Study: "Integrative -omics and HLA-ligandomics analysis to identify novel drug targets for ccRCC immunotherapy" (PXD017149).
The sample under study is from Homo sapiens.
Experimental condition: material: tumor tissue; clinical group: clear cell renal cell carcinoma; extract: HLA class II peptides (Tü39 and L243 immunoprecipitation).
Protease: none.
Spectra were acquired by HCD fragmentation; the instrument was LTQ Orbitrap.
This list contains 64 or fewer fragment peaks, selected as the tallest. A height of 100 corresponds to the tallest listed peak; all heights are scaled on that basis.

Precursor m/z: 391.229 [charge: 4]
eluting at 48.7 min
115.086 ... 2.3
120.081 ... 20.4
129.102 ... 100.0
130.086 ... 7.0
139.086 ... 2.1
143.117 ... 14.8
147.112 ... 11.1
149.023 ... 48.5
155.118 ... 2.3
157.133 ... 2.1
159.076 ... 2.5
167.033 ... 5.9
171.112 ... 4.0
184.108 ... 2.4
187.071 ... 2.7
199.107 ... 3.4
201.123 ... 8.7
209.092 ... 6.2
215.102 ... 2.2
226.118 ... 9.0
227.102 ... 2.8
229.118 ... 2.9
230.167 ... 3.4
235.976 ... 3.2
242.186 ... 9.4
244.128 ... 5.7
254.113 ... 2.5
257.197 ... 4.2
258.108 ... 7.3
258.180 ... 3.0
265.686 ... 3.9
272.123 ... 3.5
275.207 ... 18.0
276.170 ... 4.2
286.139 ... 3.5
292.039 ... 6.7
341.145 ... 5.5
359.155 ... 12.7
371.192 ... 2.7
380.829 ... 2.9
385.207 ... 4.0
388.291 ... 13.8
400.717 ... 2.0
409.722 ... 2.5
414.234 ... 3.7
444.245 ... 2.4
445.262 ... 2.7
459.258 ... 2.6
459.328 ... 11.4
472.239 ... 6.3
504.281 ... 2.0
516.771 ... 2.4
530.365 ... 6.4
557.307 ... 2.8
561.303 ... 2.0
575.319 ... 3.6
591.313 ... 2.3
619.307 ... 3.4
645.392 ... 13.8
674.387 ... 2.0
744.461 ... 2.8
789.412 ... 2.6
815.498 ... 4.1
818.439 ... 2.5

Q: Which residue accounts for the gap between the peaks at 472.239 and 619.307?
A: The spacing comes out at 147.068. That corresponds to phenylalanine (F), residue mass 147.068.

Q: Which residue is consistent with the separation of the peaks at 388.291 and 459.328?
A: The residue mass of alanine (A) is 71.037, which matches the gap of 71.037.

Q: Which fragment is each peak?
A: 120.081 imm(F) | 129.102 y1-H2O | 130.086 y1-NH3 | 147.112 y1 | 226.118 b2-H2O | 227.102 b2-NH3 | 230.167 y4++ | 244.128 b2 | 257.197 y2-H2O | 258.108 DAA internal | 258.180 y2-NH3 | 265.686 y5++ | 275.207 y2 | 286.139 AVD internal | 341.145 b3-H2O | 359.155 b3 | 371.192 DAAL internal | 388.291 y3 | 400.717 b7-H2O++ | 409.722 b7++ | 414.234 KAVD internal | 444.245 a4 | 459.258 b8++ | 459.328 y4 | 472.239 b4 | 504.281 KDLF internal | 516.771 b9++ | 530.365 y5 | 591.313 a5 | 619.307 b5 | 645.392 y6 | 744.461 y7 | 815.498 y8 | 818.439 b7

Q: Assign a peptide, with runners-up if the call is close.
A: DKDLFKAVDAALKK
ID confidence: high

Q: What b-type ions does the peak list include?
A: b2, b3, b4, b5, b7, b8 and b9.

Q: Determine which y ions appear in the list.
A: y1, y2, y3, y4, y5, y6, y7 and y8.